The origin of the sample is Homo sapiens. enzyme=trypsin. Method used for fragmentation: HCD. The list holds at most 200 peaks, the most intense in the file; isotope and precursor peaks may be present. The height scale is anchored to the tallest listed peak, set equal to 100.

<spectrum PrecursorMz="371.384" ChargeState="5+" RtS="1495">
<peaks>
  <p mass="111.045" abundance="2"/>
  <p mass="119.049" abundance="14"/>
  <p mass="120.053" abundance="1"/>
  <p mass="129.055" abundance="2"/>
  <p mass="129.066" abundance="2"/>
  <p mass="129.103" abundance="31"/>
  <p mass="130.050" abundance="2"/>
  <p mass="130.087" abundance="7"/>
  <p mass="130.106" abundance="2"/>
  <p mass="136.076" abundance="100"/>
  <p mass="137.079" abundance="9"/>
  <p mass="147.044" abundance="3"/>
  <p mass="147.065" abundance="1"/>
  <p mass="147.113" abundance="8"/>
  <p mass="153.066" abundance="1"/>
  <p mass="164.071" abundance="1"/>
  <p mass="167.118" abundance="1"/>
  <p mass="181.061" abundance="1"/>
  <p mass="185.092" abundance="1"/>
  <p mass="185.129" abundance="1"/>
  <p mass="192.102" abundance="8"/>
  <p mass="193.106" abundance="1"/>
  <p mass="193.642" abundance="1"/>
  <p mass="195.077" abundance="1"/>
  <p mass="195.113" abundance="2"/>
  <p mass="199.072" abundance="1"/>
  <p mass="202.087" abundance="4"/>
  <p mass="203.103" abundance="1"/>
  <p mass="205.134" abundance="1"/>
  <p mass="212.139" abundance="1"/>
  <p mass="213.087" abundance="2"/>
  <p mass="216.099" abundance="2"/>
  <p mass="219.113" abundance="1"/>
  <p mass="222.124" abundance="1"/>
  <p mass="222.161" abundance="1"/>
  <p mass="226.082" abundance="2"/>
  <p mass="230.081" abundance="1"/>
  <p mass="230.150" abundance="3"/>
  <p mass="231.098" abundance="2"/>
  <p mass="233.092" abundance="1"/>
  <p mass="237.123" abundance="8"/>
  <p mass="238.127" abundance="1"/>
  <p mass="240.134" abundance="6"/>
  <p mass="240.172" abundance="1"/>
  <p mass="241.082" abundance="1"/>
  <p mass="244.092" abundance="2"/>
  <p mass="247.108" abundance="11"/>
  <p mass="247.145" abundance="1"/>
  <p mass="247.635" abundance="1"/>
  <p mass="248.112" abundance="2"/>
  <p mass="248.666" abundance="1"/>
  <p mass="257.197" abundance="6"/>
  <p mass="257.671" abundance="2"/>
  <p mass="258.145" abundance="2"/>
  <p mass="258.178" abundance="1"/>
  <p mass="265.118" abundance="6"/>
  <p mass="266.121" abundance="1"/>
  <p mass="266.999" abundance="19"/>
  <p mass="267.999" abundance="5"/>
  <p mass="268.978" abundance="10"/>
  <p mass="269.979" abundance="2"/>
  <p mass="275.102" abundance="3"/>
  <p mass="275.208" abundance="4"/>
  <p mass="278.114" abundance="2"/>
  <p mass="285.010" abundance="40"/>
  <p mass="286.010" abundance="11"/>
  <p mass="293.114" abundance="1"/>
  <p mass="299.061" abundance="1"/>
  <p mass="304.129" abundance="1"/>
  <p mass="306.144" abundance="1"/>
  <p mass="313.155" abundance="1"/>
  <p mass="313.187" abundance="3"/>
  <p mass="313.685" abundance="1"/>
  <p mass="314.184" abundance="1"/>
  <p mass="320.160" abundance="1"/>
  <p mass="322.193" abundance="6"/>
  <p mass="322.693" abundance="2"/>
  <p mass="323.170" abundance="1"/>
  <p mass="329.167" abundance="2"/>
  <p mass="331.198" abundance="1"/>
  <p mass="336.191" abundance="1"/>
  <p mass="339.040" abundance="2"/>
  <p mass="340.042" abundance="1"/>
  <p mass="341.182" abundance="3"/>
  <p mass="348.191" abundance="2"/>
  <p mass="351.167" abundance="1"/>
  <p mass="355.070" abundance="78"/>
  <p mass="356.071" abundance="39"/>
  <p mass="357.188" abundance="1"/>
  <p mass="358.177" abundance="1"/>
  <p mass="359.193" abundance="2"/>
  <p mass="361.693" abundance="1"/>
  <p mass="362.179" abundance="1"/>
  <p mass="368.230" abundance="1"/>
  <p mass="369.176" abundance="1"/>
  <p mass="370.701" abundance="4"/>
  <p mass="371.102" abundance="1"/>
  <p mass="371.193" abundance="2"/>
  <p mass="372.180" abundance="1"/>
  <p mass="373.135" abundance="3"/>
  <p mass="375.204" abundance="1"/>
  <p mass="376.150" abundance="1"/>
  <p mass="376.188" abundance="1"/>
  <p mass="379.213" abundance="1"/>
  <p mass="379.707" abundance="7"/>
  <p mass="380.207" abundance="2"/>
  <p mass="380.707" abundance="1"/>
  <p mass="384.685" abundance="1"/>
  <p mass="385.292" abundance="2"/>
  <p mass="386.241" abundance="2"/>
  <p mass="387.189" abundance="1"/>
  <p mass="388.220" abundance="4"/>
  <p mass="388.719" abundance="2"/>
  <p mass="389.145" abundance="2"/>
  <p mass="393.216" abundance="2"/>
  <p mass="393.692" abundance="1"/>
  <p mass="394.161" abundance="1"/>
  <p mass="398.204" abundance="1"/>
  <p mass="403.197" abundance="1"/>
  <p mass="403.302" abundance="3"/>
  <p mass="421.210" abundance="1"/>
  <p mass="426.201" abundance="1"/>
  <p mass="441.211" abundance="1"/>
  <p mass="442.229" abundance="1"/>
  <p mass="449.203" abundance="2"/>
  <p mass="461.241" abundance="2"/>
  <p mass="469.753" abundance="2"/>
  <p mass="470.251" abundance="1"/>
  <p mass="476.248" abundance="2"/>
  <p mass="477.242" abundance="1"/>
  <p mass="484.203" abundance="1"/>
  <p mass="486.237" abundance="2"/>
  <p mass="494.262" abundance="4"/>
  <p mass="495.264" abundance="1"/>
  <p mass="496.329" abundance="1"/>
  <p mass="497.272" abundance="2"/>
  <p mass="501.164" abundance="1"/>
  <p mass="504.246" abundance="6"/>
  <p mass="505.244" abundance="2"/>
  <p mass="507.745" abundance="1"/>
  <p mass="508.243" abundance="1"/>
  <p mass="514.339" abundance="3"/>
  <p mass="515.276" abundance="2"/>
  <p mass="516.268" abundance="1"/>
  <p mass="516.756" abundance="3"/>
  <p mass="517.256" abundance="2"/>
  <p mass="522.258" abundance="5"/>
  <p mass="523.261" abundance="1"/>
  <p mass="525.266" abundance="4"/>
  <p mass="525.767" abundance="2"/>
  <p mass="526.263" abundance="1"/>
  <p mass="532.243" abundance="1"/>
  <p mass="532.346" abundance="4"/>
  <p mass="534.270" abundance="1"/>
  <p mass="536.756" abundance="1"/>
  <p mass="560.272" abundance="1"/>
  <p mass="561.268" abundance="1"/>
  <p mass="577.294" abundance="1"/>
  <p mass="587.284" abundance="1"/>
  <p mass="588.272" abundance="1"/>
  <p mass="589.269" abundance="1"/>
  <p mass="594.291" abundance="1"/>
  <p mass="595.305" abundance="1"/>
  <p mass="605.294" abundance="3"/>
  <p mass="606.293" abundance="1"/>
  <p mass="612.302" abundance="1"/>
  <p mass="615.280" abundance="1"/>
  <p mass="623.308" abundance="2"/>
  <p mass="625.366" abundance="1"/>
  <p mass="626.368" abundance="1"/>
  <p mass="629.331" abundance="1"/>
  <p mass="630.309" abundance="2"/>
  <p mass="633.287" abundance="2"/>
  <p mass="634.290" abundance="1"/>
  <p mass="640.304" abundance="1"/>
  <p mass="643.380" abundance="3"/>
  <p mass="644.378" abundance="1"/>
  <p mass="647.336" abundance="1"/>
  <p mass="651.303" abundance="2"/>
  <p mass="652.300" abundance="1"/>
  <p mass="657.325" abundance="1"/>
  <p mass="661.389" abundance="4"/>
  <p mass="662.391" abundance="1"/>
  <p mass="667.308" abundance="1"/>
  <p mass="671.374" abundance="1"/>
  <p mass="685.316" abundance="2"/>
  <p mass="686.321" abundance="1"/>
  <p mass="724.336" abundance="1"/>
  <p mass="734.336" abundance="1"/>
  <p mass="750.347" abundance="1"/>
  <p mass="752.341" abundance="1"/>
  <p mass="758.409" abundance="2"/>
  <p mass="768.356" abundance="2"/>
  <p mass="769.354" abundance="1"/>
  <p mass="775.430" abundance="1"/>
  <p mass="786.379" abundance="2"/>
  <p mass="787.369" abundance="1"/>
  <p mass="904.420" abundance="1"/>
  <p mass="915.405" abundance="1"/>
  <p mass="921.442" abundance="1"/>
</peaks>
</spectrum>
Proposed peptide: YTKEYTEYNEEKKK
Est. probability: 99%
Mods: none
Share of listed intensity explained: 49%
Bonds covered: 12 of 13
From protein: STAM-binding protein (STAMBP, O95630)
Species: Homo sapiens
Observed mass: 1851.884 Da
Residues the ladder does not order: Y1-T2
Annotation: y1 (147.113), y2 (275.208), y3 (403.302), y4 (532.346), y5 (661.389), y5^2 (331.198), y6 (775.430), y6^2 (388.220), y7^2 (469.753), y8^2 (534.270), b2 (265.118), b3 (393.216), b4 (522.258), b5 (685.316), b6 (786.379), b6^2 (393.692), b7 (915.405), y1-H2O (129.103), y1-NH3 (130.087), y2-H2O (257.197), y2-NH3 (258.178), y3-H2O (385.292), y3-NH3^2 (193.642), y4-H2O (514.339), y4-H2O^2 (257.671), y5-H2O (643.380), y5-H2O^2 (322.193), y6-NH3 (758.409), y6-H2O^2 (379.213), y6-NH3^2 (379.707), y7-NH3^2 (461.241), y8-H2O^2 (525.266), y10-H2O^2 (657.325), b2-H2O (247.108), b3-H2O (375.204), b3-NH3 (376.188), b4-H2O (504.246), b5-H2O (667.308), b6-H2O (768.356), b6-H2O^2 (384.685), b7-H2O^2 (449.203), a2 (237.123), a4 (494.262), int(TE-CO) (203.103), int(TK-H2O) (212.139), int(TE-H2O) (213.087), int(NE-CO) (216.099), int(NE-H2O) (226.082), int(TK) (230.150), int(TE) (231.098), int(KE-H2O) (240.134), int(NE) (244.092), int(KE) (258.145), int(EY-H2O) (275.102), int(YN) (278.114), int(EY) (293.114), int(TKE-H2O) (341.182), int(TKE) (359.193), int(EKK-H2O) (368.230), int(EEK-H2O) (369.176), int(NEE) (373.135), int(EYT-H2O) (376.150), int(EKK) (386.241), int(EEK) (387.189), int(EYT) (394.161), int(KEY-H2O) (403.197), int(KEY) (421.210), imm(Y) (136.076), y1-H2O+i (130.106), imm(Y)+i (137.079), a2+i (238.127), b2-H2O+i (248.112), b2+i (266.121), y5-H2O^2+i (322.693), y6-NH3^2+i (380.207), y6-NH3^2+2i (380.707), y6^2+i (388.719), y7^2+i (470.251), a4+i (495.264), b4+i (523.261), y8-H2O^2+i (525.767), y5-H2O+i (644.378), y5+i (662.391), b5+i (686.321), b6-H2O+i (769.354)